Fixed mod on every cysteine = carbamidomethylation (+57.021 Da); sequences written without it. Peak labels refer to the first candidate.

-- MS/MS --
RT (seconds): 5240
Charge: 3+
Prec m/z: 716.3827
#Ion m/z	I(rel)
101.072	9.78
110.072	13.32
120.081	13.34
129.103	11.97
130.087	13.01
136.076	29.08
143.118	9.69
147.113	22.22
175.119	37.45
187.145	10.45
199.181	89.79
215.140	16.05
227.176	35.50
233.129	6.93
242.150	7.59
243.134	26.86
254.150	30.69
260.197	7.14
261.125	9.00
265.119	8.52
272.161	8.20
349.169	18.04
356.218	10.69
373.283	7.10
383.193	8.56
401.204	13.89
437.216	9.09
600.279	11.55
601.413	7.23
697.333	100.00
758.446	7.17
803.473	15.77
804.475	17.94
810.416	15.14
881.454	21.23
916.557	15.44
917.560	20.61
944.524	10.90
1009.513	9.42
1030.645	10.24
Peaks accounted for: y5 at 697.333; a2 at 199.181; y1 at 175.119; b2 at 227.176; Y immonium at 136.076; int IE at 243.134; y7 at 881.454; y5^2 at 349.169; int IE-CO at 215.140; y6 at 810.416; F immonium at 120.081; y4 at 600.279; b3 at 356.218; Q immonium at 101.072; y8 at 1009.513; y3 at 437.216; int PY at 261.125; int TY at 265.119; int LQ at 242.150; int PY-CO at 233.129
First choice: LIEYK(+114.04)TYLQALPYFDR, probability 0.90
Modified residues: a diglycine remnant of ubiquitin on K5
Molecular formula: C102H151N23O28
Theoretical neutral mass: 2146.1099 Da
Error: +7.6 ppm
Matched intensity: 65%
Bonds covered: 9 of 15
Protein's organism: Homo sapiens
Observed mass: 2146.126 Da
Order not fixed by the main ion series: Y4-L8, F14-D15

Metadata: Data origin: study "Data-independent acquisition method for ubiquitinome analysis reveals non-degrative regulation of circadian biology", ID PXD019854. The sample derives from Homo sapiens. The sample: strain: U2OS; material: cells; treatment: MG132 (proteasome inhibitor); dose: 10 µM; time: 4 h; medium: DMEM with 10% fetal bovine serum; extract: diGly (K-ε-GG) antibody enrichment; fraction: pool P2. enzyme=trypsin. Acquired on Q Exactive with HCD.